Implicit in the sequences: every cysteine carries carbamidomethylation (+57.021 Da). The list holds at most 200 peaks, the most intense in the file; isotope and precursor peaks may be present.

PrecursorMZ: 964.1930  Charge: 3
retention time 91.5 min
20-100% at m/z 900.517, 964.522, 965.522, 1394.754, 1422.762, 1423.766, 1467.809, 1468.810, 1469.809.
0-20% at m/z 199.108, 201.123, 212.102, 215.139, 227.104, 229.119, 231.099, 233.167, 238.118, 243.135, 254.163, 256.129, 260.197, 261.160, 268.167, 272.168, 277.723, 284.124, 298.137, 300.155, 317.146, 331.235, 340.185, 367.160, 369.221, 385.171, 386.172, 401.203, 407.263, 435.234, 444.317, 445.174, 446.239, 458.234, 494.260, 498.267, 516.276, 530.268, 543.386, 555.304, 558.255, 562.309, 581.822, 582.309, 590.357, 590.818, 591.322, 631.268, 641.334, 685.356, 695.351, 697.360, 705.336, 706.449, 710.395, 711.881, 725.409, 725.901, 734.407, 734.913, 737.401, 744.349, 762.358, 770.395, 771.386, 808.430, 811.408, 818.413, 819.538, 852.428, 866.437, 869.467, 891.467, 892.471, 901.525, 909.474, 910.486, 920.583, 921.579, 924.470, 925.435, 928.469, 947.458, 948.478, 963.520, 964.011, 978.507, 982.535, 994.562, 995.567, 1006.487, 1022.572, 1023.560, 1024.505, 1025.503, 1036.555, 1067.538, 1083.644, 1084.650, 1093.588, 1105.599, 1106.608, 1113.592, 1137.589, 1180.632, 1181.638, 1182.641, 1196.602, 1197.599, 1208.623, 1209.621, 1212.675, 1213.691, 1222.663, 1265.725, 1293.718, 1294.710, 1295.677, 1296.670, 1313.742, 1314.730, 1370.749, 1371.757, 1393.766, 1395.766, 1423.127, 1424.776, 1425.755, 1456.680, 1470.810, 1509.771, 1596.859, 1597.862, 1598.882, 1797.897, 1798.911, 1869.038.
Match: PRPGVTEATITGLEPGTEYTIYVIALK isolated at M+1, probability 0.90
Modifications: none; Molecular formula: C132H213N31O41; Calculated monoisotopic mass: 2888.5535 Da; Matched intensity: 51%; Order taken from the database: P1-R2, P3-E7, L26-K27
Fragment ions: 1467.809 (y(13)); 1422.762 (b(14)); 1468.810 (y(13) iso1); 1423.766 (b(14) iso1); 1469.809 (y(13) iso2); 1022.572 (b(10)); 1180.632 (b(12)); 1293.718 (b(13)); 1424.776 (b(14) iso2); 1083.644 (y(9)); 734.407 (y(13)^2+); 734.913 (y(13)^2+ iso1); 1181.638 (b(12) iso1); 254.163 (b(2)); 920.583 (y(8)); 891.467 (b(9)-H2O); 706.449 (y(6)); 331.235 (y(3)); 260.197 (y(2)); 1084.650 (y(9) iso1); 590.818 (b(12)^2+); 1470.810 (y(13) iso3); 1596.859 (y(14)); 1597.862 (y(14) iso1); 808.430 (b(8)); 909.474 (b(9)); 256.129 (internal-PGT); 1370.749 (y(12)); 581.822 (b(12)-H2O^2+); 1182.641 (b(12) iso2); 1371.757 (y(12) iso1); 215.139 (internal-TI); 385.171 (internal-EPGT); 892.471 (b(9)-H2O iso1); 994.562 (a(10)); 711.881 (b(14)^2+); 444.317 (y(4)); 1105.599 (b(11)-H2O); 1212.675 (y(10)); 1106.608 (b(11)-H2O iso1); 1265.725 (a(13)); 227.104 (internal-EP); 737.401 (b(7)); 725.409 (y(13)-H2O^2+); 982.535 (y(18)-NH3^2+); 401.203 (internal-VTEA); 1313.742 (y(11)); 921.579 (y(8) iso1); 543.386 (y(5)); 591.322 (b(12)^2+ iso1); 582.309 (b(12)-NH3^2+); 201.123 (internal-VT); 446.239 (b(9)-H2O^2+); 243.135 (internal-LE); 725.901 (y(13)-NH3^2+); 995.567 (a(10) iso1); 819.538 (y(7)); 284.124 (internal-EPG); 231.099 (internal-TE); 386.172 (internal-EPGT iso1); 238.118 (internal-PGT-H2O); 562.309 (b(11)^2+); 199.108 (internal-EP-CO); 300.155 (internal-GLE); 340.185 (internal-LEP)

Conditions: The specimen is from Homo sapiens. Wound fluid proteins separated by gel; gel regions excised, reduced, alkylated, in-gel trypsin digested; retention time peptide standards spiked; nano-LC with trap column, 90 min gradient; Q Exactive HF data-dependent acquisition, label-free. Conditions of this sample: material: wound fluid; clinical group: fingertip amputation wound; treatment: silicone finger cap. The protease here was trypsin. The measurements were made on Q Exactive HF.